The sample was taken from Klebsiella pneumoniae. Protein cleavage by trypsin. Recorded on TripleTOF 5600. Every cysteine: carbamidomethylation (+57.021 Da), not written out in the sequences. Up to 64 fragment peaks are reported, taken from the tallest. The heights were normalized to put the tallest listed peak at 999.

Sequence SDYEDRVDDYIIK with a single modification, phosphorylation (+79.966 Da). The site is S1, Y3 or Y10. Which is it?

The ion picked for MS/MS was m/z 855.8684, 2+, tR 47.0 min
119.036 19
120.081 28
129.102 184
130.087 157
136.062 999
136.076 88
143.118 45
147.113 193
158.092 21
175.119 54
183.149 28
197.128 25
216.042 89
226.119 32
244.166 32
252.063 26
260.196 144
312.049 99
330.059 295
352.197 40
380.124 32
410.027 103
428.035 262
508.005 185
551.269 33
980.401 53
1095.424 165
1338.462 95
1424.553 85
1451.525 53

The modification must be on Y10, not on Y3, to fit y8²⁺ at 551.269, b8 at 980.401 and b9 at 1095.424. Looking at y8²⁺ at 551.269, b8 at 980.401 and b9 at 1095.424, the match is with Y10, not with S1. site: Y10 | peptide: SDYEDRVDDY[Phospho]IIK.

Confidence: 0.99
Fragment assignments: {"y1-H2O": 129.102, "y1-NH3": 130.087, "imm. Y": 136.076, "y1": 147.113, "imm. Y(ph)": 216.042, "y2": 260.196, "y8²⁺": 551.269, "b8": 980.401, "b9": 1095.424, "b10": 1338.462, "b11": 1451.525}